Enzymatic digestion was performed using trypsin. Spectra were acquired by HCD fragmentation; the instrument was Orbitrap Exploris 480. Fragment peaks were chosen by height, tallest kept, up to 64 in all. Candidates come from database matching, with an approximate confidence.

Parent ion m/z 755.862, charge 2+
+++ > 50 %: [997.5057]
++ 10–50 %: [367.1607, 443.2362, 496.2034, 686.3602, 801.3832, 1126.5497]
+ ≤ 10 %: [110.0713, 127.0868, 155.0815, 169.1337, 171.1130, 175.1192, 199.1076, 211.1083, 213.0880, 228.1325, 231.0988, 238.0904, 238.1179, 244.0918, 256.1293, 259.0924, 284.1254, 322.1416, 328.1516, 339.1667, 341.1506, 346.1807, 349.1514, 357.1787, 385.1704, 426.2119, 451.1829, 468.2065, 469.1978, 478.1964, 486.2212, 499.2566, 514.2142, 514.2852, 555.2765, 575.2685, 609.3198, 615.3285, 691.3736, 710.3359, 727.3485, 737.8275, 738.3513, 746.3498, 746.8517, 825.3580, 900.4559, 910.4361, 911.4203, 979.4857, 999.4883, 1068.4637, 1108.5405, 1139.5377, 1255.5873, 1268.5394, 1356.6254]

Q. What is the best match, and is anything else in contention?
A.
1. GPTEEPVDATAPGNR - 99%

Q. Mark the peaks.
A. 175.1192 -> y1 | 346.1807 -> y3 | 443.2362 -> y4 | 686.3602 -> y7 | 801.3832 -> y8 | 900.4559 -> y9 | 997.5057 -> y10 | 499.2566 -> y10^2+ | 1126.5497 -> y11 | 1255.5873 -> y12 | 1356.6254 -> y13 | 727.3485 -> y14^2+ | 155.0815 -> b2 | 256.1293 -> b3 | 385.1704 -> b4 | 514.2142 -> b5 | 710.3359 -> b7 | 825.3580 -> b8 | 426.2119 -> y4-NH3 | 979.4857 -> y10-H2O | 1108.5405 -> y11-H2O | 238.1179 -> b3-H2O | 367.1607 -> b4-H2O | 496.2034 -> b5-H2O | 127.0868 -> a2 | 228.1325 -> a3 | 357.1787 -> a4 | 486.2212 -> a5 | 746.8517 -> precursor-H2O^2+ | 171.1130 -> int. PT-CO | 199.1076 -> int. PT | 213.0880 -> int. TE-H2O | 231.0988 -> int. TE | 259.0924 -> int. EE | 328.1516 -> int. PTE | 555.2765 -> int. PVDATA

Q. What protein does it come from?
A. Succinate dehydrogenase assembly factor 1, mitochondrial (Sdhaf1, B0K036), residues 80 to 94.

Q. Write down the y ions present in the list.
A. y1, y3, y4, y7, y8, y9, y10, y11, y12, y13 and y14.

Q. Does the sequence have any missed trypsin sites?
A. It has none.